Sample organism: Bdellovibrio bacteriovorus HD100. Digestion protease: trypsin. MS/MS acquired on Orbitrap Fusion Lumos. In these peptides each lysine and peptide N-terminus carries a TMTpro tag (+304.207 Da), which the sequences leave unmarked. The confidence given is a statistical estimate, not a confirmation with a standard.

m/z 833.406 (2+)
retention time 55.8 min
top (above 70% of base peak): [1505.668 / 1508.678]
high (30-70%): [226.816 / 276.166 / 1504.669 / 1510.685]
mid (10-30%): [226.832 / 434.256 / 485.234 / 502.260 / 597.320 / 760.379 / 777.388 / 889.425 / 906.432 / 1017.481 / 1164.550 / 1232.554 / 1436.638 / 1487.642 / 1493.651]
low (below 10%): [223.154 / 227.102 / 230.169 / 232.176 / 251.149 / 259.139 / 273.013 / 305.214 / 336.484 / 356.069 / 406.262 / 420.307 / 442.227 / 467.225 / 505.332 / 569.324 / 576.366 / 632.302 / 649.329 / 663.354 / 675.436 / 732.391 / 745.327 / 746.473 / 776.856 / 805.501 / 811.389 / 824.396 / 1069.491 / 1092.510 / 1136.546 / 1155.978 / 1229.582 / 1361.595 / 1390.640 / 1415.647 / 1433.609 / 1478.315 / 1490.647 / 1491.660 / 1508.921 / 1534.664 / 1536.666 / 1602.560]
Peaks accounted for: y2 +TR (276.166), y4 +PE (502.260), y5 +F (649.329), y6 +Q (777.388), y7 +E (906.432), y8 +Y (1069.491), y9 +Y (1232.554), b1 +E (434.256), b2 +Y (597.320), b3 +Y (760.379), b4 +E (889.425), b5 +Q (1017.481), b6 +F (1164.550), b8 +PE (1390.640), y2-NH3 (259.139), y4-NH3 (485.234), y5-NH3 (632.302), a1 (406.262), a2 (569.324), a3 (732.391), p-H2O++ (824.396), intact tag (305.214)
Candidate sequences:
  EYYEQFPETR [confident]
Modifications: only the fixed ones
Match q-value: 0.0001
From protein: Uncharacterized protein (Bd0183, Q6MRA8)
Taxon: Bdellovibrio bacteriovorus
Measured neutral mass: 1664.797 Da